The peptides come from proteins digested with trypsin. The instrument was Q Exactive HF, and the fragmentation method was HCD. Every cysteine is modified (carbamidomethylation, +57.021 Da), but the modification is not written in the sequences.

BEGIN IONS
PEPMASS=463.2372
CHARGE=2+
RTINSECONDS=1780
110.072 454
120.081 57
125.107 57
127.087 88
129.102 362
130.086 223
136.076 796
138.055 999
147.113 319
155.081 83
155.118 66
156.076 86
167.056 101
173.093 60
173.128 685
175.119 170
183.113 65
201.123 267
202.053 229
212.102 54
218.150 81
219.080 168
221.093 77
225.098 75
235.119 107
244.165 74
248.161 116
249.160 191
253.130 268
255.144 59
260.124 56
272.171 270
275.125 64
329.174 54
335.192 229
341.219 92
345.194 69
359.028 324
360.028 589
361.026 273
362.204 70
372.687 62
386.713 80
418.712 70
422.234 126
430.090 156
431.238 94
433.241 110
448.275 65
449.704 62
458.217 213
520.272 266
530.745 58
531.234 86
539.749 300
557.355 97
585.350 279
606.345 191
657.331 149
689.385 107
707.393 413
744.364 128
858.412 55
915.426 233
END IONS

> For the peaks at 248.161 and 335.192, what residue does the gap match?
Spacing 87.031 -> serine (S), residue mass 87.032.

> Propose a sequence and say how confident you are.
AM[Oxidation]TGTLSTK, probability 99%

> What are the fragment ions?
- 147.113: y1
- 248.161: y2
- 335.192: y3
- 448.275: y4
- 606.345: y6
- 707.393: y7
- 219.080: b2
- 129.102: y1-H2O
- 130.086: y1-NH3
- 689.385: y7-H2O
- 345.194: y7-H2O^2
- 418.712: y8-H2O^2
- 155.081: b2-CH4SO
- 431.238: prec-CH4SO^2